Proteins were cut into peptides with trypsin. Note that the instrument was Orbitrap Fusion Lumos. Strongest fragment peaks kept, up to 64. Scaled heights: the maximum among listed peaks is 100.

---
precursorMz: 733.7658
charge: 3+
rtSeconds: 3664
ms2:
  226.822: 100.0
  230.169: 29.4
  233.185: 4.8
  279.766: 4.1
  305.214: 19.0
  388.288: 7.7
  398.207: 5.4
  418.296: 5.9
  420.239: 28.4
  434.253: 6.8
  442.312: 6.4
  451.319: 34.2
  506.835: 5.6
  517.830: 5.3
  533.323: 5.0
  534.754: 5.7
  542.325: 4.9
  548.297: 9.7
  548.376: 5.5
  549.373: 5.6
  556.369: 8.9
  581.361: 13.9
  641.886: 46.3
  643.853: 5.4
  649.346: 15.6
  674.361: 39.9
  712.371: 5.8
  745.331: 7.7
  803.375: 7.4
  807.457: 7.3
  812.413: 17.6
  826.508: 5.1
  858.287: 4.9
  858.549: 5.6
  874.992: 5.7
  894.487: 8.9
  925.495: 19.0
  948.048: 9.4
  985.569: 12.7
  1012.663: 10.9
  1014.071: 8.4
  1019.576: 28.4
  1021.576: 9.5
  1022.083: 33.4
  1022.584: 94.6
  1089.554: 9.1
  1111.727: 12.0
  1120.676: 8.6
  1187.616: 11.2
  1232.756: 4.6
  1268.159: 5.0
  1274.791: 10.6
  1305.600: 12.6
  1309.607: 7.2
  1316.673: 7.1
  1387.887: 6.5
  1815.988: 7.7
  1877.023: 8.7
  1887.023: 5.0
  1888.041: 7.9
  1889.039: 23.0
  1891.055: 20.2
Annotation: y1 +K[+304.2071] = 451.319, y2^2+ +K[+304.2071] = 442.312, y3 +E = 1012.663, y3^2+ = 506.835, y4 +V = 1111.727, y4^2+ = 556.369, y5 +Y = 1274.791, y6 +L = 1387.887, y8^2+ +TY = 826.508, b1 +[+304.2071]-D = 420.239, b2 +Q = 548.297, b3 +T = 649.346, b4 +Y = 812.413, b5 +L = 925.495, b7 +YV = 1187.616, b8 +E = 1316.673, b9^2+ +K[+304.2071] = 874.992, whole tag = 305.214
Top hit: [+304.2071]-DQTYLYVEK[+304.2071]K[+304.2071] - high
Mods: a TMTpro tag on the N-terminus, a TMTpro tag on K9 and a TMTpro tag on K10
Elemental formula: C83[13C]21H166N16[15N]6O28
Calculated monoisotopic mass: 2198.2769 Da
Share of listed intensity explained: 26%
Bond coverage: 9 of 9
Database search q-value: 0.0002
Neutral mass: 2198.276 Da
Order not fixed by the main ion series: none